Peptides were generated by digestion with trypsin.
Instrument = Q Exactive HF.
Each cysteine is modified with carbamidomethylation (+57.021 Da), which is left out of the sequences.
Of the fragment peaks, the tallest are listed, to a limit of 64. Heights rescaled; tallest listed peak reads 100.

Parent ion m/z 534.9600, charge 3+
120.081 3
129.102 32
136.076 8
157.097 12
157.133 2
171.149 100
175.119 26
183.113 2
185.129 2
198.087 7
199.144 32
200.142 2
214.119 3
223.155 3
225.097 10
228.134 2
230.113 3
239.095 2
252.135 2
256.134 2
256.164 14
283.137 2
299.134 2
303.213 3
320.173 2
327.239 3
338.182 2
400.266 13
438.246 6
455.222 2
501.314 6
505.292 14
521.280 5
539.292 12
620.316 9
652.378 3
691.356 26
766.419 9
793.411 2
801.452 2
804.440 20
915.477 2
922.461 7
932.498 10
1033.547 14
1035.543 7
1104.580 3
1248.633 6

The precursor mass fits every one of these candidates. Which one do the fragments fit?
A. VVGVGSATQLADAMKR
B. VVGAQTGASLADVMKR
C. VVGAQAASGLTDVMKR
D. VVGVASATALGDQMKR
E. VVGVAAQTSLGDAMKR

A
b and y ions with a match: 12 for A, 4 for B, 5 for C, 5 for D and 7 for E.

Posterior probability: 0.99
Assigned peaks: 129.102 VG-CO internal | 157.097 VG internal | 157.133 LA-CO internal | 171.149 a2 | 175.119 y1 | 185.129 LA internal | 199.144 b2 | 214.119 GVG internal | 230.113 TQ internal | 256.164 b3 | 303.213 y2 | 505.292 y4 | 620.316 y5 | 691.356 y6 | 804.440 y7 | 915.477 y8-NH3 | 932.498 y8 | 1033.547 y9 | 1104.580 y10 | 1248.633 y12